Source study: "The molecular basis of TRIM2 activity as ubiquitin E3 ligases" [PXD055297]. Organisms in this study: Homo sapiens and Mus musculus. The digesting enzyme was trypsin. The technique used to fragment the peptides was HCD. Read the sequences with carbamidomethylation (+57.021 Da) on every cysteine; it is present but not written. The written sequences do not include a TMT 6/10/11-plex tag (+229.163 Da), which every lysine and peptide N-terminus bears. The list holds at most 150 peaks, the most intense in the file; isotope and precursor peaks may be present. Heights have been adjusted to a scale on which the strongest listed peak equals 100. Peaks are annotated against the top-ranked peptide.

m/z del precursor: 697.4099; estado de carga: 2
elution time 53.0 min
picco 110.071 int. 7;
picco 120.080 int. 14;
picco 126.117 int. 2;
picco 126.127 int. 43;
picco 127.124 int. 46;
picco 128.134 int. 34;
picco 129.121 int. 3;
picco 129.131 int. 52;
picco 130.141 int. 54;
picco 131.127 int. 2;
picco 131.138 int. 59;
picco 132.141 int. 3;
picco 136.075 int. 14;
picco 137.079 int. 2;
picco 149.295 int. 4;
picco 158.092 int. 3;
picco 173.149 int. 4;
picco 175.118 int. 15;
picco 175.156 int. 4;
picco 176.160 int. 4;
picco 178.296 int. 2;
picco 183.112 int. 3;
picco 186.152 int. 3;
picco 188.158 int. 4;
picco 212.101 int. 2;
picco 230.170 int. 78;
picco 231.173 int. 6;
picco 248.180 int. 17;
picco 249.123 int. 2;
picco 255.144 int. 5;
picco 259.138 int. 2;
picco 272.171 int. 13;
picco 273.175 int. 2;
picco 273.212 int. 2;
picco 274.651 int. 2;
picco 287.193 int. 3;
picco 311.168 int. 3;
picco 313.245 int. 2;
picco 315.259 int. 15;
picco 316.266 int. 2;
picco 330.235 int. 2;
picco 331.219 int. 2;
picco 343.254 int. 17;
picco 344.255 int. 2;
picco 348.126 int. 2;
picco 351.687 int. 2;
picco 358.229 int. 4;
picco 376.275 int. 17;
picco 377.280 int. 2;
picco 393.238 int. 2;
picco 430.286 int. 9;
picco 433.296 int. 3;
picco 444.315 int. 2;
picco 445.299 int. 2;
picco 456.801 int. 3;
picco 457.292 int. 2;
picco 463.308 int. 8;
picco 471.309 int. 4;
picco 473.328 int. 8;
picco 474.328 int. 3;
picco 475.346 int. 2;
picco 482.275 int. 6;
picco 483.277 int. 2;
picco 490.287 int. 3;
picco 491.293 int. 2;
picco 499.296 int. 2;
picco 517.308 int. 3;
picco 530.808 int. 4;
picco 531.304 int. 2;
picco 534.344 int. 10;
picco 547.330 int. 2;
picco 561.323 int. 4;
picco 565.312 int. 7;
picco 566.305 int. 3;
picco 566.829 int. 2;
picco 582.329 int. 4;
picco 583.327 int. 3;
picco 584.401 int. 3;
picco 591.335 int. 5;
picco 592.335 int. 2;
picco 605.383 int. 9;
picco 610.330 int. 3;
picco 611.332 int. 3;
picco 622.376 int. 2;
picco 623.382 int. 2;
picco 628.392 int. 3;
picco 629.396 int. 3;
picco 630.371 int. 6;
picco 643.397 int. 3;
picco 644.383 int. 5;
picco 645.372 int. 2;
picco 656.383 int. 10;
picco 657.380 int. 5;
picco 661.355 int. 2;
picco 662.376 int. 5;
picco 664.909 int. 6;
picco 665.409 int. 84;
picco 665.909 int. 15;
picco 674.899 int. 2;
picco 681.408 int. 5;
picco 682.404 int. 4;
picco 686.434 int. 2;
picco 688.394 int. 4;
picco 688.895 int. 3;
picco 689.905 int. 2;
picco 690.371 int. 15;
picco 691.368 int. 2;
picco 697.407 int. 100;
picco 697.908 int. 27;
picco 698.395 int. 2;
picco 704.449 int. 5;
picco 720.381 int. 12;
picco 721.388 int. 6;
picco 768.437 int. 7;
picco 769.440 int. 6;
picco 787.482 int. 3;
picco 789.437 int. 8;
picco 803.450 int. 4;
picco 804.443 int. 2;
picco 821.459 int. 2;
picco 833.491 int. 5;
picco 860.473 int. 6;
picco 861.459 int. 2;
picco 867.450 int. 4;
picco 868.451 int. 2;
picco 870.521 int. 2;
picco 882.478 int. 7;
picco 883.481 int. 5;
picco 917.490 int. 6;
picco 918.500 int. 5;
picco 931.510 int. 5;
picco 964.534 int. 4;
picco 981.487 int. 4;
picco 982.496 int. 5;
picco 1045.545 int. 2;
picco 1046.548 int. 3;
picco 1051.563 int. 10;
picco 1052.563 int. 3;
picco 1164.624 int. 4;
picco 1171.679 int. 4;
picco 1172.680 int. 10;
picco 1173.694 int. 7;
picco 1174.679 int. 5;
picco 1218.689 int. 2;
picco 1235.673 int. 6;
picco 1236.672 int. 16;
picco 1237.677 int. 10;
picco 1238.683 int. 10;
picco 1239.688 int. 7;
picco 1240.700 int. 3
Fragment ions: y1+ 376.275, y2+ 463.308, y3+ 534.344, y4+ 605.383, y5+ 704.449, y6+ 833.491, y7+ 964.534, y8+ 1051.563, b1+ 343.254, b2+ 430.286, b3+ 561.323, b4+ 690.371, b5+ 789.437, b6+ 860.473, b7+ 931.510, y2-H2O+ 445.299, y5-H2O+ 686.434, a1+ 315.259, a4+ 662.376, p++ 697.407, cleaved tag 230.170, reporter 126.117, reporter 126.127, reporter 127.124, reporter 128.134, reporter 129.131, reporter 130.141, reporter 131.138, reporter M+1 132.141, cleaved tag M+1 231.173, a1+ M+1 316.266, b1+ M+1 344.255, y1+ M+1 377.280, b4+ M+1 691.368, p++ M+1 697.908, y8+ M+1 1052.563
Call: ISMEVAASK
ID confidence: secure, 99%
Other possibilities: n/a
Modifications: only the fixed ones | Formula: C55[13C]8H110N12[15N]2O18S | Mass error: +0.0 ppm | Bond coverage: 8 of 8 | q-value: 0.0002 | From protein: 1-acyl-sn-glycerol-3-phosphate acyltransferase gamma (Agpat3, Q9D517) | Protein positions: 187-195 | Protein's organism: Mus musculus | Precursor neutral mass: 1392.805 Da